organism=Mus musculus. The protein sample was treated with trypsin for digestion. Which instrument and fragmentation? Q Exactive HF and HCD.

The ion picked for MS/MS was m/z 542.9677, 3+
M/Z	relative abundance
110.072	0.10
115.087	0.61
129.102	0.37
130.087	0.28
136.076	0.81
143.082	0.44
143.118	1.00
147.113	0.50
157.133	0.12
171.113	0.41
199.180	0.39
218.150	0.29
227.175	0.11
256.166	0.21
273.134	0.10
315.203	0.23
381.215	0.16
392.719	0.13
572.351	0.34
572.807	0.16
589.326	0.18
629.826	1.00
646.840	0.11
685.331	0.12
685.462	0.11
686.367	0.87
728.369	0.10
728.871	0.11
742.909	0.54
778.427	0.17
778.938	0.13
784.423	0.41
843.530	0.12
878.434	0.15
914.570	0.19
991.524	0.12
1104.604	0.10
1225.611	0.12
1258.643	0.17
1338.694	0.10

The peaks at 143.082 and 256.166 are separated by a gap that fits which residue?
Gap of 113.084 observed, consistent with residue mass 113.084 for leucine or isoleucine (L/I).

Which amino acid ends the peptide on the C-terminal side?
Lysine, i.e. K.

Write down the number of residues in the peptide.
Residues: 14.

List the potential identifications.
AALINYTRLTEYAK, high, 99%

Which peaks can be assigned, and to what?
147.113 → y1
218.150 → y2
381.215 → y3
572.807 → y9^2
1258.643 → y10
629.826 → y10^2
686.367 → y11^2
742.909 → y12^2
778.427 → y13^2
143.082 → b2
256.166 → b3
129.102 → y1-H2O
130.087 → y1-NH3
115.087 → a2
199.180 → internal-LI-CO
227.175 → internal-LI
136.076 → Imm-Y

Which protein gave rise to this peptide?
Calcium-dependent secretion activator 2 (Cadps2, Q8BYR5), residues 811 to 824.

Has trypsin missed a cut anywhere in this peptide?
1, after R8.

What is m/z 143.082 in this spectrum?
At m/z 143.082 the ion is b2, which denotes the first 2 residues (AA), charge 1+.

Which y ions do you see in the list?
y1, y2, y3, y9, y10, y11, y12 and y13.